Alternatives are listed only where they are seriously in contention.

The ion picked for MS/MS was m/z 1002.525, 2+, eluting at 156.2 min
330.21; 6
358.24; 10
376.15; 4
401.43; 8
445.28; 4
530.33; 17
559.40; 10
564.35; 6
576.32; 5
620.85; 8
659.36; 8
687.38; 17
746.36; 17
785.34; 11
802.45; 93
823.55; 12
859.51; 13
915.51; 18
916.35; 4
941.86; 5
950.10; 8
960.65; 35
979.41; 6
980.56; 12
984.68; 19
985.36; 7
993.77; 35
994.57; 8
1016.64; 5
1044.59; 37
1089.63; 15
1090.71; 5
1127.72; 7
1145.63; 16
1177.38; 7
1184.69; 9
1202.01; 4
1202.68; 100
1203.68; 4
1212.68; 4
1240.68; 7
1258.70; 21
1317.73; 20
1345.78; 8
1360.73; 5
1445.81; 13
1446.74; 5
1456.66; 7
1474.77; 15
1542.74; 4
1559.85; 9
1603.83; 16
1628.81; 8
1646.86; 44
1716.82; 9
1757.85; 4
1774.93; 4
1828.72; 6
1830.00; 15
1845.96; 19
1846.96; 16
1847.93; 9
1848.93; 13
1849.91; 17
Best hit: [+229.1629]-QSNQDLETLSEELIR
ID confidence: confident, 99%
Close rivals: none close
Formula: C81[13C]4H143N22[15N]O32
Explained intensity: 76%
Measured neutral mass: 2003.035 Da
Peaks accounted for: 330.21 (a1); 358.24 (b1); 401.43 (y3); 445.28 (b2); 530.33 (y4); 559.40 (b3); 687.38 (b4); 746.36 (y6); 785.34 (b5-NH3); 802.45 (b5); 859.51 (y7); 915.51 (b6); 916.35 (b6 isotope); 960.65 (y8); 993.77 (precursor-H2O(2+)); 1016.64 (a7); 1044.59 (b7); 1089.63 (y9); 1090.71 (y9 isotope); 1127.72 (b8-H2O); 1145.63 (b8); 1184.69 (y10-H2O); 1202.68 (y10); 1203.68 (y10 isotope); 1240.68 (b9-H2O); 1258.70 (b9); 1317.73 (y11); 1345.78 (b10); 1445.81 (y12); 1456.66 (b11-H2O); 1474.77 (b11); 1542.74 (y13-NH3); 1559.85 (y13); 1603.83 (b12); 1628.81 (y14-H2O); 1646.86 (y14); 1716.82 (b13); 1830.00 (b14)

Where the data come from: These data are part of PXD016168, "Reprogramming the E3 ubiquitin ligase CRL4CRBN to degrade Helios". The material is from Homo sapiens. Experimental condition: run type: fraction series; strain: Jurkat; material: cells; health: T-cell acute lymphoblastic leukemia cell line; time: 4 hours; tmt channels: vehicle (DMSO) x3, ALV1 1 µM, ALV2 1 µM; fraction: 22. The proteins were cleaved with trypsin. Acquisition: CID on Orbitrap Fusion Lumos. Fragment masses are of low resolution, good to about 0.5 m/z.